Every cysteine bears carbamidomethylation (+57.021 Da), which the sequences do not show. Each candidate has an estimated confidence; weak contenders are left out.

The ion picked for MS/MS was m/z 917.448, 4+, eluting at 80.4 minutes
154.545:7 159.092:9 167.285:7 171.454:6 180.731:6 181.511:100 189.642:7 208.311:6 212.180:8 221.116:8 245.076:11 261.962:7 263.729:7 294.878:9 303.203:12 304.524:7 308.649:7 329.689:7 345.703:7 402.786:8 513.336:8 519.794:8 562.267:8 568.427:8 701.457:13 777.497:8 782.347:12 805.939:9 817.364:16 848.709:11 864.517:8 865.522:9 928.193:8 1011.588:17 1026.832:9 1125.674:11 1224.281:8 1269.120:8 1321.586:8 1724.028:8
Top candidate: ELWNSAEETHGPPNAIFDESGNFLFYATLLGVK - low, 60%
Observed mass: 3665.763 Da
What each peak is: 1011.588 (y(9)), 817.364 (b(15) 2+), 701.457 (y(7)), 303.203 (y(3)), 159.092 (immonium W), 864.517 (y(8))

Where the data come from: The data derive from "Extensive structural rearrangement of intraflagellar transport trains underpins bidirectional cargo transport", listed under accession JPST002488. The biological source of the sample is Chlamydomonas reinhardtii. Recorded for this sample: strain: CC-4422 (dhc1b-3, mt+); genotype: dhc1b-3 temperature-sensitive dynein-2 heavy chain mutant; material: cilia; treatment: 34 °C for 10 hours, in situ DSSO cross-linking; medium: Tris-acetate-phosphate (TAP); extract: DSSO cross-linked peptides, size exclusion chromatography fraction; fraction: SEC A4. Cleavage enzyme: trypsin. The instrument used was Orbitrap Eclipse.